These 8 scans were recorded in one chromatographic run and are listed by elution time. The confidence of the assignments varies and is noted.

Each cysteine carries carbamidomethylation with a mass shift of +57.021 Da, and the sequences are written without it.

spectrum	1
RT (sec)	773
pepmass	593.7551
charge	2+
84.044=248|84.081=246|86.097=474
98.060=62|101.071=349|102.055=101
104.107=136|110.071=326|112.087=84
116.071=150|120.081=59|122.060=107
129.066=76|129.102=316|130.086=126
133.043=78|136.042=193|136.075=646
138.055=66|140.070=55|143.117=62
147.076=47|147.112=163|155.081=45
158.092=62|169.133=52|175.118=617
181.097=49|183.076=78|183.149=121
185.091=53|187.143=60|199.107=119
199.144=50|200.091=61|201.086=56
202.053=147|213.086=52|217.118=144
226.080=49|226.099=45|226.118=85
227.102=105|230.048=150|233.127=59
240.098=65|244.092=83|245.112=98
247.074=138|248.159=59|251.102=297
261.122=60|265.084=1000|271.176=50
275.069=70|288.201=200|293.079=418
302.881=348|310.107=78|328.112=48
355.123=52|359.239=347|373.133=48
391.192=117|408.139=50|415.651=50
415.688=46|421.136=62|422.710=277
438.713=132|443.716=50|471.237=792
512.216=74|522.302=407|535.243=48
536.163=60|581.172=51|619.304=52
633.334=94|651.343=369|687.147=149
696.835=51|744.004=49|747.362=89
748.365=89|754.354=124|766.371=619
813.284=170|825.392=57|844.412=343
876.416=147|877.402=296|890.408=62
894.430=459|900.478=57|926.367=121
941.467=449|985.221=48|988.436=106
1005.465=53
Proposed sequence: M[+31.9898]EQDEYALR
Confidence: high
Cleavages seen: 7 of 8
Measured neutral mass: 1185.496 Da
Fragment assignments: 265.084 a2 | 136.075 Y immonium | 766.371 y6 | 175.118 y1 | 86.097 L/I immonium | 894.430 y7 | 293.079 b2 | 522.302 y4 | 651.343 y5 | 101.071 Q immonium | 359.239 y3 | 877.402 y7-NH3 | 84.044 E-H2O immonium | 288.201 y2 | 136.042 a1 | 876.416 y7-H2O | 438.713 y7-H2O++ | 102.055 E immonium | 633.334 y5-H2O | 748.365 y6-H2O | 112.087 R-NH3 immonium | 244.092 internal QD | 275.069 b2-H2O | 421.136 b3 | 158.092 y1-NH3 | 536.163 b4 | 1005.465 y8-H2O | 355.123 internal EQD-H2O | 271.176 y2-NH3 | 408.139 internal DEY | 373.133 internal EQD

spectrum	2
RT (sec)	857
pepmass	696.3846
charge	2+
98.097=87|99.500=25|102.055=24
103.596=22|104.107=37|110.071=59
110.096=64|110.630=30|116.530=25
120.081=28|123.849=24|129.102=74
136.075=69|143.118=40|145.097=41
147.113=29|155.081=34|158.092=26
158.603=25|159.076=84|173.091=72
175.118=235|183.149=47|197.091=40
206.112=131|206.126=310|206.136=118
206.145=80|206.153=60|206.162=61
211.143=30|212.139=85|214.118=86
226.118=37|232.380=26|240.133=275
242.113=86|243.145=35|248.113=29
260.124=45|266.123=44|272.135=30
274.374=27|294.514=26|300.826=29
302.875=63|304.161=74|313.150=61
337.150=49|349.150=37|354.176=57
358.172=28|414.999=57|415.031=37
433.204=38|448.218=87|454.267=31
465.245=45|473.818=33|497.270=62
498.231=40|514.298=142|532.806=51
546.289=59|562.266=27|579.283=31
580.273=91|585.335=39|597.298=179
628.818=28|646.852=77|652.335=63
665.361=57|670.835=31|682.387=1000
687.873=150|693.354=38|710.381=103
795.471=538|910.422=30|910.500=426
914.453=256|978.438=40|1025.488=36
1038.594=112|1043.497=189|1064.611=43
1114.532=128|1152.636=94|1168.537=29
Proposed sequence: [+26.0157]-VNNKDLPAPIER
Confidence: moderate
Measured neutral mass: 1390.755 Da
Fragment assignments: 682.387 y6 | 795.471 y7 | 910.500 y8 | 240.133 b2 | 175.118 y1 | 597.298 b5 | 687.873 p-NH3++ | 514.298 y4 | 1038.594 y9 | 710.381 b6 | 1152.636 y10 | 580.273 b5-NH3 | 98.097 a1 | 212.139 a2 | 304.161 y2 | 497.270 y4-NH3 | 354.176 b3 | 665.361 y6-NH3 | 337.150 b3-NH3 | 183.149 internal LP-CO | 465.245 b4-NH3 | 585.335 y5 | 693.354 b6-NH3 | 243.145 internal NK | 454.267 internal KDLP | 579.283 b5-H2O | 211.143 internal LP | 358.172 internal NKD | 158.092 y1-NH3 | 102.055 E immonium

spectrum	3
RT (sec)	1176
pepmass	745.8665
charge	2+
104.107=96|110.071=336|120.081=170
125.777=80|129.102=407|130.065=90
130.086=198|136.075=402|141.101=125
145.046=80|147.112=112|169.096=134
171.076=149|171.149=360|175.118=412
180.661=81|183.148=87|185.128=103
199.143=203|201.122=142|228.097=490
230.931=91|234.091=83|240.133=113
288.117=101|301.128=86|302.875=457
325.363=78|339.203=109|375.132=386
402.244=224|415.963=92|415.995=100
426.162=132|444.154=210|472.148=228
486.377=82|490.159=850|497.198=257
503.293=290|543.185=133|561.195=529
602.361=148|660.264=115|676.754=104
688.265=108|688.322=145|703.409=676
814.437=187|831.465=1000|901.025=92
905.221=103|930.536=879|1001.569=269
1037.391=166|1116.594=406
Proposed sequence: [+26.0157]-SGGM[+15.9949]DAVQTVTGGLR
Confidence: high
Cleavages seen: 11 of 14
Measured neutral mass: 1489.718 Da
Fragment assignments: 831.465 y8 | 930.536 y9 | 490.159 b5 | 703.409 y7 | 561.195 b6 | 228.097 b3 | 175.118 y1 | 1116.594 y11 | 375.132 b4 | 503.293 y5 | 1001.569 y10 | 497.198 b6-CH4SO | 472.148 b5-H2O | 402.244 y4 | 814.437 y8-NH3 | 171.076 b2 | 602.361 y6 | 201.122 internal TV | 543.185 b6-H2O | 426.162 b5-CH4SO | 660.264 b7

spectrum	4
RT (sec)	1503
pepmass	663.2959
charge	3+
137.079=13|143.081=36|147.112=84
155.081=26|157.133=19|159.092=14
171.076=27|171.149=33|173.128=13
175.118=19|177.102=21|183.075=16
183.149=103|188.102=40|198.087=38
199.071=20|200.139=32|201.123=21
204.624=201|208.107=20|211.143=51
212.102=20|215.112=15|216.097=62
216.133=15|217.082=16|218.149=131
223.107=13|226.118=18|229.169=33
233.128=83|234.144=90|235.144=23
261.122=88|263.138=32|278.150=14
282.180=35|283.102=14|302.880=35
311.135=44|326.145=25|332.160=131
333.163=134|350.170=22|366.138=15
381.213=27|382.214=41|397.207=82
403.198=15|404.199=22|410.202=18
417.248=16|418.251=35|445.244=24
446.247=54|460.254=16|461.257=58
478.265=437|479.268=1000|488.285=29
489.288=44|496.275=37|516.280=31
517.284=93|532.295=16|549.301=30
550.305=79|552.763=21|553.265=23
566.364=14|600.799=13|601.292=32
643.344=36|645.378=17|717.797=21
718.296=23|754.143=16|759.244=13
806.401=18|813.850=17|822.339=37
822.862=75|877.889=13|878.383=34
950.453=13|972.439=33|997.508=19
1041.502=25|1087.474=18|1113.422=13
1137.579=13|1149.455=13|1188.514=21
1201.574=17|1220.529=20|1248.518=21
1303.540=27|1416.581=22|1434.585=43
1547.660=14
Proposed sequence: NTQPIMDTDGSYFVYSK with a sodium ion in place of a proton (+21.982 Da) (unlocalised)
Confidence: high
Measured neutral mass: 1986.866 Da
Fragment assignments: 478.265 y4-H2O | 332.160 internal VYS-H2O | 234.144 y2 | 147.112 y1 | 397.207 y3 | 822.862 y14++ | 216.097 b2 | 1434.585 y12 | 188.102 a2 | 198.087 b2-H2O | 496.275 y4 | 643.344 y5 | 878.383 y15-NH3++ | 1303.540 y11 | 326.145 b3-H2O | 718.296 y12++ iso1 | 1416.581 y12-H2O | 350.170 internal VYS | 717.797 y12++ | 1188.514 y10 | 199.071 b2-NH3 | 806.401 y6 | 1087.474 y9 | 410.202 internal YFV | 813.850 y14-H2O++ | 216.133 y2-H2O | 1547.660 y13 | 950.453 y8 | 877.889 y15-H2O++

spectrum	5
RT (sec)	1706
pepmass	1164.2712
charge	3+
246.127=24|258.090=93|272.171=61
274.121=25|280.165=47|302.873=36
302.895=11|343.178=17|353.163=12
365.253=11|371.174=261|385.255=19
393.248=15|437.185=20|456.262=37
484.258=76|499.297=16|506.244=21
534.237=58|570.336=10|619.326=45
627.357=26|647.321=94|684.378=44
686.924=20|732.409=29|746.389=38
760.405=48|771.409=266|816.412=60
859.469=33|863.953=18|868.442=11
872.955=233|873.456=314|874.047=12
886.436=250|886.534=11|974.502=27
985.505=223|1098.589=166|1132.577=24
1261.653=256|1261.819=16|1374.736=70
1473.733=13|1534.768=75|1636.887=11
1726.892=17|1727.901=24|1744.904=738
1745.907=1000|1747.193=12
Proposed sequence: none found
Measured neutral mass: 3489.792 Da

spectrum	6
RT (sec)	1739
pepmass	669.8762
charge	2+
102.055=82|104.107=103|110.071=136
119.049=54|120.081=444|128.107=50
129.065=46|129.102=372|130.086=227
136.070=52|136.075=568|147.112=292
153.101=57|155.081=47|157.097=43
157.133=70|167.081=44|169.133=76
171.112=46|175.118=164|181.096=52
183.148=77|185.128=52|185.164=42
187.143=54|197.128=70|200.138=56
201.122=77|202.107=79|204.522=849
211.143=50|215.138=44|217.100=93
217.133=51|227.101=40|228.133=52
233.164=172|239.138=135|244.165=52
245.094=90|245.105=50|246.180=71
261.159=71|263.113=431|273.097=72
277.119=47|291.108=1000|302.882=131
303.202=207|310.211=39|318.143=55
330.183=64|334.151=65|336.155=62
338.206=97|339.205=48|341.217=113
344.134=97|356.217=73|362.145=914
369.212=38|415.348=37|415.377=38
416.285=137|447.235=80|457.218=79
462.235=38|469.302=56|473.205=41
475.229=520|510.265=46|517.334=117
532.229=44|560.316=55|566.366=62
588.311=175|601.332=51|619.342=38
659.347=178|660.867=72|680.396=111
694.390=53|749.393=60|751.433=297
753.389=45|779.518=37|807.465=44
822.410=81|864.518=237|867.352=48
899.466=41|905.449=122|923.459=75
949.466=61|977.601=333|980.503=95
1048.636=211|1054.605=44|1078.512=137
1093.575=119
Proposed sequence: [+27.9949]-FVDRLYTGLVK
Confidence: moderate
Measured neutral mass: 1337.738 Da
Fragment assignments: 136.075 Y immonium | 120.081 F immonium | 129.102 y1-H2O | 147.112 y1 | 130.086 y1-NH3 | 659.347 b5 | 588.311 b10-NH3++ | 416.285 y4 | 905.449 b7-H2O | 1093.575 b9 | 517.334 y5 | 680.396 y6 | 822.410 b6 | 923.459 b7 | 660.867 p-H2O++ | 246.180 y2 | 330.183 b5++ | 462.235 b7++

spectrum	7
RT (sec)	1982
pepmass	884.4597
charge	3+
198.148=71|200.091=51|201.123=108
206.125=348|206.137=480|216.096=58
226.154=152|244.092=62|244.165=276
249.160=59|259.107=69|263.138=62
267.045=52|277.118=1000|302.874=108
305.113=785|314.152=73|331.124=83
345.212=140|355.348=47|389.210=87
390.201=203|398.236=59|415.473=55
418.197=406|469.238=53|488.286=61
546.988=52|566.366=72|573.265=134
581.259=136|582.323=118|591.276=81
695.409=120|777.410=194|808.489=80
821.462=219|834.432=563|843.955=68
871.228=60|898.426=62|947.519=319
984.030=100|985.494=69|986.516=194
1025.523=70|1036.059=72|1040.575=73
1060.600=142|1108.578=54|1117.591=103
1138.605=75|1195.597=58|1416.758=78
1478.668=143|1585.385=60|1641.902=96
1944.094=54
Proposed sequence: [+42.0106]-DFIYVSQDPKDQLLLGPTYATPK
Confidence: high
Cleavages seen: 13 of 22
Measured neutral mass: 2650.357 Da
Fragment assignments: 277.118 a2 | 305.113 b2 | 834.432 y8 | 418.197 b3 | 947.519 y9 | 244.165 y2 | 821.462 y15++ | 390.201 a3 | 777.410 y7 | 986.516 b17++ | 226.154 y2-H2O | 1478.668 b12 | 1060.600 y10 | 345.212 y3 | 581.259 b4 | 695.409 internal PKDQLL | 582.323 internal PKDQL | 1117.591 y20++ | 1641.902 y15 | 389.210 y7++ | 331.124 internal SQD | 1416.758 y13 | 1036.059 y19++ | 263.138 internal YV | 244.092 internal QD | 398.236 y4-H2O | 216.096 internal SQ | 1195.597 b21-H2O++ | 1108.578 y20-H2O++ | 469.238 internal QDPK

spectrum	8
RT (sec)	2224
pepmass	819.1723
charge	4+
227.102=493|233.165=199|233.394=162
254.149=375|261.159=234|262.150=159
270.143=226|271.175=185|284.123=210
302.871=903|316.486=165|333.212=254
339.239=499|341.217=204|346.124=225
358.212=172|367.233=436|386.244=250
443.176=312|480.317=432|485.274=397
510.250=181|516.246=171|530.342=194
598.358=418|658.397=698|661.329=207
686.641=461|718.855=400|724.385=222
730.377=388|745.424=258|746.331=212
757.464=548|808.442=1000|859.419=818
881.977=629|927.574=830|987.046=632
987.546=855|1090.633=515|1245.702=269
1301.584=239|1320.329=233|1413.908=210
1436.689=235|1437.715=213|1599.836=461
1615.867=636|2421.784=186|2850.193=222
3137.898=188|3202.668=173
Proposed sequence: [+26.0157]-KM[+15.9949]DVTIEPSEEPLFPADELYGIVGANLKR
Confidence: very low
Measured neutral mass: 3272.660 Da
Fragment assignments: 808.442 y15++ | 987.546 y18++ iso1 | 927.574 y9 | 859.419 b7 | 658.397 y6 | 1615.867 y15 | 987.046 y18++ | 881.977 y16++ | 757.464 y7 | 1090.633 y10 | 730.377 b6 | 443.176 internal EPSE | 1301.584 b11 | 346.124 internal SEE | 724.385 y13++ | 284.123 internal PAD | 341.217 internal IVGA | 530.342 y4 | 358.212 internal PLF | 516.246 b4

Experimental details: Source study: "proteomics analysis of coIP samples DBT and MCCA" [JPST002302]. The sample was sourced from Mus musculus. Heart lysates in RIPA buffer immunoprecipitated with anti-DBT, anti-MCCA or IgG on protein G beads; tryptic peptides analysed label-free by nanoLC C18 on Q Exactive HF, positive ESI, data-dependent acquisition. Recorded for this sample: treatment: anti-MCCA antibody pull-down. The sample was digested using trypsin. The spectra were recorded with HCD fragmentation.